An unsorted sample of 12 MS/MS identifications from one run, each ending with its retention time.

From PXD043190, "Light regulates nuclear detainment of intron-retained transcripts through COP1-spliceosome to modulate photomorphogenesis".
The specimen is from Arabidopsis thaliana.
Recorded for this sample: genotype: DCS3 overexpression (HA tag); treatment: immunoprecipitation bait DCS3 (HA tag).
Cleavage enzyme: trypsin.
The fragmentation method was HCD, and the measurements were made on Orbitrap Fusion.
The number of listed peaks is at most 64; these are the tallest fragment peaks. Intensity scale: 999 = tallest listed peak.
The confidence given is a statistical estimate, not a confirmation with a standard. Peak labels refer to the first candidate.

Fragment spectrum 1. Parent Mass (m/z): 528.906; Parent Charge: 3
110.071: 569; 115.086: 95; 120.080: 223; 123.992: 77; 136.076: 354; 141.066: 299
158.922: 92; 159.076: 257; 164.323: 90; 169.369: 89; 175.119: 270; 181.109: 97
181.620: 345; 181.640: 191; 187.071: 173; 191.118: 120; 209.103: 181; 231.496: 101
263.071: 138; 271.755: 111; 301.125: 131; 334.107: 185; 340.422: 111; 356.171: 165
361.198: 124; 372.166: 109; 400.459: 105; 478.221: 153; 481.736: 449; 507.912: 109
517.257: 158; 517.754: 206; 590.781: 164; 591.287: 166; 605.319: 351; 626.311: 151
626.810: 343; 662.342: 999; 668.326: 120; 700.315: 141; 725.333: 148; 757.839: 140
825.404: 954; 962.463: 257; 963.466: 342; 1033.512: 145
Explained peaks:
175.12 → y(1)
361.20 → y(2)
605.32 → y(4)
662.34 → y(5)
825.40 → y(6)
962.46 → y(7)
481.74 → y(7)++
1033.51 → y(8)
517.26 → y(8)++
590.78 → y(9)++
626.31 → y(10)++
187.07 → b(2)
334.11 → b(3)
159.08 → a(2)
181.11 → AH-CO internal
209.10 → AH internal
263.07 → DM(+15.99) internal
356.17 → FAH internal
372.17 → AHY internal
110.07 → imm H
120.08 → imm F
136.08 → imm Y
517.75 → y(8)++ isotope
591.29 → y(9)++ isotope
Peptide: ADM(+15.99)AFAHYGPFWR, 99%
RT (min): 78.9

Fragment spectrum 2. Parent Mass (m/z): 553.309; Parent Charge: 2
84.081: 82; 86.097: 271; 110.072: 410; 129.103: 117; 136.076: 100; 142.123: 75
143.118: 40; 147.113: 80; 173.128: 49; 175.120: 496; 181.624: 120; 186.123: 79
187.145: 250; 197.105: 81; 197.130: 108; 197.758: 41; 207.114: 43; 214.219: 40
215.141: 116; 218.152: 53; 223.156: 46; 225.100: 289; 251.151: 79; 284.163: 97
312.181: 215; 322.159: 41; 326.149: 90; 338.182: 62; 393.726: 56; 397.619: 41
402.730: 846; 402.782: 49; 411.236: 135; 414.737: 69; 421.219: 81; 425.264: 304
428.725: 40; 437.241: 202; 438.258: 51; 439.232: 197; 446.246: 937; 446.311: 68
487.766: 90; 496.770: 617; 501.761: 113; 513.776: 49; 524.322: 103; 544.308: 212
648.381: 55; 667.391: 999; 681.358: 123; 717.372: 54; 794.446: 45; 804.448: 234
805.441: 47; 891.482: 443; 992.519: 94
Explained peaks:
175.12 → y(1)
312.18 → y(2)
425.26 → y(3)
667.39 → y(5)
804.45 → y(6)
402.73 → y(6)++
891.48 → y(7)
446.25 → y(7)++
992.52 → y(8)
496.77 → y(8)++
215.14 → b(2)
439.23 → b(4)
681.36 → b(6)
794.45 → b(7)
393.73 → y(6)-H2O++
437.24 → y(7)-H2O++
487.77 → y(8)-H2O++
197.13 → b(2)-H2O
284.16 → b(3)-H2O
421.22 → b(4)-H2O
187.15 → a(2)
411.24 → a(4)
544.31 → prec-H2O++
197.11 → SH-CO internal
223.16 → HL-CO internal
225.10 → SH internal
251.15 → HL internal
326.15 → TSH internal
338.18 → SHL internal
86.10 → imm L/I
110.07 → imm H
Peptide: LTSHLELHR, 99%
RT (min): 24.3

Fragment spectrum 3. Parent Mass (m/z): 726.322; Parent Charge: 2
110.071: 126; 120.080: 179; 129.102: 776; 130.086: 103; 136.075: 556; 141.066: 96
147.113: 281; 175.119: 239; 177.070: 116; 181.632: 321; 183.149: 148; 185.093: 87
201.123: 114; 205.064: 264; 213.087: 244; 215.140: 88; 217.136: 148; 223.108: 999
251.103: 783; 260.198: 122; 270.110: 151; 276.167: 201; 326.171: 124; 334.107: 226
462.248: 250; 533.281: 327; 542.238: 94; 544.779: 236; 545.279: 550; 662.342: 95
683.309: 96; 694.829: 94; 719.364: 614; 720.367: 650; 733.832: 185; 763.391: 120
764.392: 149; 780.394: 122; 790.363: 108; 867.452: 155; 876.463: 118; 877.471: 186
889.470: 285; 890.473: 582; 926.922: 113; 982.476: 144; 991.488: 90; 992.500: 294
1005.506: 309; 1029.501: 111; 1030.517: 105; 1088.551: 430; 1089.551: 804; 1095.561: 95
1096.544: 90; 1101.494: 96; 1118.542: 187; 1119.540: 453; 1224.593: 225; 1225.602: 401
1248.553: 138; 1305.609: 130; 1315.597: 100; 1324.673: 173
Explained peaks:
175.12 → y(1)
276.17 → y(2)
462.25 → y(3)
533.28 → y(4)
719.36 → y(5)
889.47 → y(7)
1118.54 → y(9)
205.06 → b(2)
334.11 → b(3)
141.07 → b(2)-CH4SO
270.11 → b(3)-CH4SO
177.07 → a(2)
Peptide: M(+15.99)GENDGIWAWTR, 99%
RT (min): 84.8

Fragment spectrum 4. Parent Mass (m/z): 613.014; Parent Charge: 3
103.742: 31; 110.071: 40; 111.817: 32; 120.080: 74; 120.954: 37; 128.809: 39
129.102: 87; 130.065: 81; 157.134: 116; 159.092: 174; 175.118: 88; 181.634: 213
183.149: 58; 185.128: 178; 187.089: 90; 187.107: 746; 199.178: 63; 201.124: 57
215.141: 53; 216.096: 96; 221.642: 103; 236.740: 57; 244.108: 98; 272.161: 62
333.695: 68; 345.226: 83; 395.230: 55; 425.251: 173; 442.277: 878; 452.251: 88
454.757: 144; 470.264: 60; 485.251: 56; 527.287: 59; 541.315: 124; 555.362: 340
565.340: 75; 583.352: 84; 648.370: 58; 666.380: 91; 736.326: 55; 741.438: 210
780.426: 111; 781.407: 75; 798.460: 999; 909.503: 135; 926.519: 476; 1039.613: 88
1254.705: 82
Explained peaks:
175.12 → y(1)
345.23 → y(3)
442.28 → y(4)
221.64 → y(4)++
555.36 → y(5)
741.44 → y(6)
798.46 → y(7)
926.52 → y(8)
1039.61 → y(9)
1254.71 → y(11)
185.13 → b(2)
272.16 → b(3)
470.26 → b(5)
583.35 → b(6)
425.25 → y(4)-NH3
909.50 → y(8)-NH3
452.25 → b(5)-H2O
565.34 → b(6)-H2O
666.38 → b(7)-H2O
780.43 → b(8)-H2O
781.41 → b(8)-NH3
157.13 → a(2)
215.14 → TI internal
216.10 → TN internal
244.11 → GW internal
485.25 → IQGW internal
159.09 → imm W
Peptide: IASPTITNIQGWLPGLR, 99%
RT (min): 110.8

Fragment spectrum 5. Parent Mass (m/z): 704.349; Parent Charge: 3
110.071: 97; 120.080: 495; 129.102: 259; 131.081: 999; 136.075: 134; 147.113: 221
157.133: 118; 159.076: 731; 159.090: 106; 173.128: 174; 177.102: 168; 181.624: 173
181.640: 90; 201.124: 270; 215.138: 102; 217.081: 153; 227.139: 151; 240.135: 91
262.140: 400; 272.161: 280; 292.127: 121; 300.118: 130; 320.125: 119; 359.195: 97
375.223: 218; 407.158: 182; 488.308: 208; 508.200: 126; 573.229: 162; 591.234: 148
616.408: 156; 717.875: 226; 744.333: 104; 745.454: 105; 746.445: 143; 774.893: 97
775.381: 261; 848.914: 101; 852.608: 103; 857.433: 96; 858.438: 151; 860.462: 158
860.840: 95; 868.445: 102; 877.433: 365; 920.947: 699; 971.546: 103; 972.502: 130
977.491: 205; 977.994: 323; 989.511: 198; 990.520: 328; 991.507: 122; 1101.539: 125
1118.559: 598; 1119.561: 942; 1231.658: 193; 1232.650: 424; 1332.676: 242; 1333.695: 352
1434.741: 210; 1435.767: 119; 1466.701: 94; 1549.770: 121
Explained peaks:
147.11 → y(1)
262.14 → y(2)
375.22 → y(3)
488.31 → y(4)
616.41 → y(5)
745.45 → y(6)
860.46 → y(7)
989.51 → y(8)
1118.56 → y(9)
1231.66 → y(10)
1332.68 → y(11)
774.89 → y(13)++
159.08 → b(2)
272.16 → b(3)
359.20 → b(4)
129.10 → y(1)-H2O
972.50 → y(8)-NH3
1101.54 → y(9)-NH3
131.08 → a(2)
292.13 → SGF internal
320.13 → GFD internal
407.16 → SGFD internal
120.08 → imm F
Peptide: SALSGFDTTIEEDEKLLDK, 99%
RT (min): 100.7

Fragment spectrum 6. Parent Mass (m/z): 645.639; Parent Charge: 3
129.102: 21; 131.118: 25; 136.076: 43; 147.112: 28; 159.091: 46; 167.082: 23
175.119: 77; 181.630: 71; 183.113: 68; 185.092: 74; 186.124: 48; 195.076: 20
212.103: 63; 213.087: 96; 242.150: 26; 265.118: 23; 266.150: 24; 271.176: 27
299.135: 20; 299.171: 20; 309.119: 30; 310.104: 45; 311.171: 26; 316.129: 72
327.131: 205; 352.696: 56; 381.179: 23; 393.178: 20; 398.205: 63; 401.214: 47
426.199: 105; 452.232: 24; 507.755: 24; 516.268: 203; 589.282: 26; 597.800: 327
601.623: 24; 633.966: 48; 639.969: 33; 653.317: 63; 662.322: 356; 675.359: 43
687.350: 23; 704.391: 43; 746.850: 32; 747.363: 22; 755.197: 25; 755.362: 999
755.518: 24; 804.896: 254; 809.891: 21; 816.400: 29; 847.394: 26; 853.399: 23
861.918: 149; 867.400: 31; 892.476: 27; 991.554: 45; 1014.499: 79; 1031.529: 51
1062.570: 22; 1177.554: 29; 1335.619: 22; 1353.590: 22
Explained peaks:
175.12 → y(1)
401.21 → y(3)
704.39 → y(5)
352.70 → y(5)++
1031.53 → y(8)
516.27 → y(8)++
597.80 → y(9)++
662.32 → y(10)++
755.36 → y(11)++
804.90 → y(12)++
861.92 → y(13)++
213.09 → b(2)
327.13 → b(3)
426.20 → b(4)
816.40 → y(6)-NH3
1014.50 → y(8)-NH3
507.76 → y(8)-NH3++
589.28 → y(9)-NH3++
653.32 → y(10)-H2O++
746.85 → y(11)-NH3++
853.40 → y(13)-NH3++
195.08 → b(2)-H2O
309.12 → b(3)-H2O
310.10 → b(3)-NH3
185.09 → a(2)
299.14 → a(3)
398.21 → a(4)
639.97 → prec-NH3+++
212.10 → PN internal
311.17 → PNV internal
316.13 → WE internal
136.08 → imm Y
159.09 → imm W
Peptide: DPNVWEYPTEFRPER, 99%
RT (min): 85.4

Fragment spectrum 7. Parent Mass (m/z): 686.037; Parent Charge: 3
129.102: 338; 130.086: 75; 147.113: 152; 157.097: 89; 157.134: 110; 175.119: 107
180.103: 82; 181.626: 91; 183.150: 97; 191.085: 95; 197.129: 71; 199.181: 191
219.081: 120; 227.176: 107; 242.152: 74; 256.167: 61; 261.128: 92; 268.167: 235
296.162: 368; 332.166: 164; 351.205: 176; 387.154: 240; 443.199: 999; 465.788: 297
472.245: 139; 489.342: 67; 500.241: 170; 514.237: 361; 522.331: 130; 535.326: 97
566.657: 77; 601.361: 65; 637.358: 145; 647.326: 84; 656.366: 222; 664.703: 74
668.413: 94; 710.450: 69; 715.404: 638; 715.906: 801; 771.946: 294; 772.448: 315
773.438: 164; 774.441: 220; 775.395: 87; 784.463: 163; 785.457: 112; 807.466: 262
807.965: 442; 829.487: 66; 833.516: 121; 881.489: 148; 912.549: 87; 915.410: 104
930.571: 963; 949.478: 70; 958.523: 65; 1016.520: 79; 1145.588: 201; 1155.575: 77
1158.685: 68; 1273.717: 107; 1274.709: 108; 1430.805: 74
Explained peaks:
147.11 → y(1)
489.34 → y(4)
833.52 → y(7)
930.57 → y(8)
465.79 → y(8)++
522.33 → y(9)++
1158.69 → y(10)
1273.72 → y(11)
637.36 → y(11)++
715.40 → y(13)++
771.95 → y(14)++
807.47 → y(15)++
296.16 → b(3)
443.20 → b(4)
514.24 → b(5)
129.10 → y(1)-H2O
130.09 → y(1)-NH3
601.36 → y(5)-NH3
775.40 → b(15)-H2O++
268.17 → a(3)
157.10 → GV internal
191.09 → M(+15.99)A-CO internal
219.08 → M(+15.99)A internal
242.15 → AIG internal
261.13 → IM(+15.99) internal
332.17 → AIM(+15.99) internal
387.15 → GVDD internal
656.37 → PSKETL internal
715.91 → y(13)++ isotope
772.45 → y(14)++ isotope
807.97 → y(15)++ isotope
Peptide: (-17.03)-QAIM(+15.99)AIGVDDIPSKETLKK, 99%
RT (min): 76.8

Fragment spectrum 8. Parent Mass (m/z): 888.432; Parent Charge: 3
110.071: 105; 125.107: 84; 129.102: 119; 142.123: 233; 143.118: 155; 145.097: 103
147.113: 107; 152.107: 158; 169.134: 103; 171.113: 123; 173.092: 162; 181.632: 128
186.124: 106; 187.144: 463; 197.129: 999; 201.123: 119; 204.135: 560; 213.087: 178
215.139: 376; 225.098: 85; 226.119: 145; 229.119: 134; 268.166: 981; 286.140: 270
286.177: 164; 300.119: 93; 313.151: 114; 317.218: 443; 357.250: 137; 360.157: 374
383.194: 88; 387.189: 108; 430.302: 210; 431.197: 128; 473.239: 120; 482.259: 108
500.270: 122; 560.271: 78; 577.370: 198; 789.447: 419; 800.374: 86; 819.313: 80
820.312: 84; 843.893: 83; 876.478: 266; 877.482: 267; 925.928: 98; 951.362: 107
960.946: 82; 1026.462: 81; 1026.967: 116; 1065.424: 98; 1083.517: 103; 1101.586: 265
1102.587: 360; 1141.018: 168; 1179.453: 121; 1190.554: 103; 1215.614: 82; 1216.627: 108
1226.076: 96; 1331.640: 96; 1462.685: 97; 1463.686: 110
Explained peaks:
147.11 → y(1)
204.14 → y(2)
317.22 → y(3)
430.30 → y(4)
577.37 → y(5)
789.45 → y(7)
876.48 → y(8)
1101.59 → y(10)
215.14 → b(2)
286.18 → b(3)
500.27 → b(5)
129.10 → y(1)-H2O
186.12 → y(2)-H2O
197.13 → b(2)-H2O
268.17 → b(3)-H2O
482.26 → b(5)-H2O
187.14 → a(2)
143.12 → AV-CO internal
145.10 → TA-CO internal
171.11 → AV internal
173.09 → TA internal
201.12 → DL-CO internal
213.09 → PD internal
225.10 → SH internal
226.12 → PQ internal
229.12 → DL internal
286.14 → AVD internal
300.12 → SPD internal
313.15 → PQS internal
360.16 → DLM internal
387.19 → TAVD internal
431.20 → DLMA internal
473.24 → PDFL internal
110.07 → imm H
877.48 → y(8) isotope
1102.59 → y(10) isotope
Peptide: LTAVDLMAYSHMDNPQSPDFLLGK, 99%
RT (min): 109.7

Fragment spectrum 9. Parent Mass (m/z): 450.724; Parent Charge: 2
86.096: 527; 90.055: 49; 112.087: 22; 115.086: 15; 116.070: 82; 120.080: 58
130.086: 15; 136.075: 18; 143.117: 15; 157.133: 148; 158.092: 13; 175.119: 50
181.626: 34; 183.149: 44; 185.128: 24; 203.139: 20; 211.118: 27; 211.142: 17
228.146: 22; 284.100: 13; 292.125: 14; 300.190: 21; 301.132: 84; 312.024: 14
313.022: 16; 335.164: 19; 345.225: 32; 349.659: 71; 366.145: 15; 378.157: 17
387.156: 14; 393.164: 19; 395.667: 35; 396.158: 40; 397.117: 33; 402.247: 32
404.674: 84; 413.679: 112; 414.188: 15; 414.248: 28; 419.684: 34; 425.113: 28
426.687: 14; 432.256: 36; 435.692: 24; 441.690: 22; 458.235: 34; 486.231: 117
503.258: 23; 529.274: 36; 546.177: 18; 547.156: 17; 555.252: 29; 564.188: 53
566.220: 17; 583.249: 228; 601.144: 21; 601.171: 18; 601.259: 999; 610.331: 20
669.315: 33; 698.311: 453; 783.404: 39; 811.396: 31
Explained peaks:
90.06 → y(1)
203.14 → y(2)
300.19 → y(3)
228.15 → b(2)
486.23 → b(4)
601.26 → b(5)
301.13 → b(5)++
698.31 → b(6)
349.66 → b(6)++
811.40 → b(7)
185.13 → y(2)-H2O
211.12 → b(2)-NH3
583.25 → b(5)-H2O
292.13 → b(5)-H2O++
458.24 → a(4)
783.40 → a(7)
86.10 → imm L/I
112.09 → imm R-NH3
Peptide: AREEDPLA, 99%
RT (min): 24.4

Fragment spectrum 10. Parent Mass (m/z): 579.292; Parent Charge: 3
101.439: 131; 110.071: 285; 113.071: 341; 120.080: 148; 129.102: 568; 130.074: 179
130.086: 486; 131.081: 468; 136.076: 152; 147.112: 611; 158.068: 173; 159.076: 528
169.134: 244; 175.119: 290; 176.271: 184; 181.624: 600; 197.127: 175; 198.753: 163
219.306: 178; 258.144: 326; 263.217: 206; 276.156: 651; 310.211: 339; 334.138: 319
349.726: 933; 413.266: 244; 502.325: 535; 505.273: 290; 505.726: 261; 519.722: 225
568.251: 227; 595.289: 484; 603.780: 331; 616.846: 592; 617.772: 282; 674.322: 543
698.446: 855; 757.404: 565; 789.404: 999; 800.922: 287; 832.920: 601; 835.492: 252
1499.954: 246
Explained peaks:
147.11 → y(1)
276.16 → y(2)
502.33 → y(4)
698.45 → y(6)
349.73 → y(6)++
616.85 → y(10)++
789.40 → y(13)++
832.92 → y(14)++
159.08 → b(2)
519.72 → b(9)++
568.25 → b(10)++
674.32 → b(12)++
129.10 → y(1)-H2O
130.09 → y(1)-NH3
258.14 → y(2)-H2O
757.40 → y(13)-CH4SO++
800.92 → y(14)-CH4SO++
131.08 → a(2)
169.13 → PV-CO internal
197.13 → PV internal
310.21 → PVL internal
110.07 → imm H
Peptide: ASSEEHLM(+15.99)HPVLIEK, 99%
RT (min): 36.6

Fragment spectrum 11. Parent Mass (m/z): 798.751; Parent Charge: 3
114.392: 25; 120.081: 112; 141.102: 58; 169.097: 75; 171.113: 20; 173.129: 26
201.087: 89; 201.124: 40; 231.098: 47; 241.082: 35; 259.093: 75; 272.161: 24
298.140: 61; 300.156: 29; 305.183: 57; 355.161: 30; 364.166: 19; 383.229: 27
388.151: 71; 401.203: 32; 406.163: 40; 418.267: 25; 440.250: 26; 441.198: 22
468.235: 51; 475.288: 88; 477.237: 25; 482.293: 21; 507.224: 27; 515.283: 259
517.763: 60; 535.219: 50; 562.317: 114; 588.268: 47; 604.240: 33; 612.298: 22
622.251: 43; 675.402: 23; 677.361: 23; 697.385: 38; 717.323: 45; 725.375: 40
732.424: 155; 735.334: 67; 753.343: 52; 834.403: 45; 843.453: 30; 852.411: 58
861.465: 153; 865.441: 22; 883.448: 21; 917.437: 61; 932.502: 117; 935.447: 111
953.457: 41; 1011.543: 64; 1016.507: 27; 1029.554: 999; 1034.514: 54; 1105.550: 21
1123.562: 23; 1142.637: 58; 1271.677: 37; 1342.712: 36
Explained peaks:
305.18 → y(3)
418.27 → y(4)
475.29 → y(5)
562.32 → y(6)
675.40 → y(7)
732.42 → y(8)
861.47 → y(9)
932.50 → y(10)
1029.55 → y(11)
515.28 → y(11)++
1142.64 → y(12)
1271.68 → y(13)
1342.71 → y(14)
259.09 → b(2)
406.16 → b(3)
753.34 → b(6)
852.41 → b(7)
953.46 → b(8)
1123.56 → b(10)
201.12 → y(4)-NH3++
843.45 → y(9)-H2O
1011.54 → y(11)-H2O
241.08 → b(2)-H2O
388.15 → b(3)-H2O
535.22 → b(4)-H2O
622.25 → b(5)-H2O
735.33 → b(6)-H2O
834.40 → b(7)-H2O
935.45 → b(8)-H2O
1034.51 → b(9)-H2O
1105.55 → b(10)-H2O
231.10 → a(2)
141.10 → PA-CO internal
169.10 → PA internal
171.11 → VA internal
201.09 → AE internal
272.16 → TVA internal
298.14 → PAE internal
300.16 → VAE internal
355.16 → PAEG internal
401.20 → TVAE internal
120.08 → imm F
Peptide: EEFFSLVTVAEIPAEGLSGLGTK, 99%
RT (min): 116.3

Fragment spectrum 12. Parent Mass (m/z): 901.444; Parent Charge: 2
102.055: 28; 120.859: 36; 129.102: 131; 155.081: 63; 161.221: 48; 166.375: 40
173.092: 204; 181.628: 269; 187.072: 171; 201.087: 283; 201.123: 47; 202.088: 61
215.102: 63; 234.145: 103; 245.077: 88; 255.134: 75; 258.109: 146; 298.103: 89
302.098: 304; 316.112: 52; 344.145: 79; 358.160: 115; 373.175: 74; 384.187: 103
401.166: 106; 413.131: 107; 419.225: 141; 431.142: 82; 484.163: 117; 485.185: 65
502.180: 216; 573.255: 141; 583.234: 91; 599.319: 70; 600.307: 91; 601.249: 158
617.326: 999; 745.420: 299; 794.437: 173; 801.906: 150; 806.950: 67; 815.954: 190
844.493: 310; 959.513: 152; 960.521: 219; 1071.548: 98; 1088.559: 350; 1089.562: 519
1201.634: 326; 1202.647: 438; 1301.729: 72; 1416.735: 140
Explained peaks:
234.15 → y(2)
419.23 → y(4)
617.33 → y(6)
745.42 → y(7)
844.49 → y(8)
959.51 → y(9)
1088.56 → y(10)
1201.63 → y(11)
201.09 → b(2)
258.11 → b(3)
502.18 → b(5)
601.25 → b(6)
129.10 → y(1)-H2O
599.32 → y(6)-H2O
484.16 → b(5)-H2O
583.23 → b(6)-H2O
173.09 → a(2)
573.26 → a(6)
187.07 → EG internal
215.10 → DV internal
245.08 → ED internal
298.10 → EGE-H2O internal
302.10 → GED internal
316.11 → EGE internal
344.15 → EDV internal
358.16 → IED internal
384.19 → PTGQ internal
401.17 → GEDV internal
431.14 → EGED internal
102.06 → imm E
1202.65 → y(11) isotope
Peptide: AEGEDVIEDVKPTGQSK, 99%
RT (min): 46.0